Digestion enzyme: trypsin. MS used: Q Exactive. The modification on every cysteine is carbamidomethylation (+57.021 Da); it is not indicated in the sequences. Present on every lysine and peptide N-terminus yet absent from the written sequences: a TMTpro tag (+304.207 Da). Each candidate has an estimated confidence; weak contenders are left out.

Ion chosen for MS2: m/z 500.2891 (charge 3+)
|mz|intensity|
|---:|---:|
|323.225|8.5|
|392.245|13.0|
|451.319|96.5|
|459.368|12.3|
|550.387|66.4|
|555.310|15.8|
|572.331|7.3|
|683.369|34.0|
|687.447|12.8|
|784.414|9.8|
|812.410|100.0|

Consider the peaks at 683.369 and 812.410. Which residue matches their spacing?
Spacing 129.041 -> glutamate (E), residue mass 129.043.

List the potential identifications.
- SYQEHVK (confidence 99%)

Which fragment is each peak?
y_1 = 451.319; y_2 = 550.387; y_3 = 687.447; b_1 = 392.245; b_2 = 555.310; b_3 = 683.369; b_4 = 812.410; a_4 = 784.414

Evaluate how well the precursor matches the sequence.
Calculated m/z: 500.2885; error: +1.2 ppm.

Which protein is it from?
Guanylate-binding protein 2 (GBP2, P32456), residues 521 to 527 (not unique: other genes encoding it, 1).

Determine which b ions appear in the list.
b1, b2, b3 and b4.

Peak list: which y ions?
y1, y2 and y3.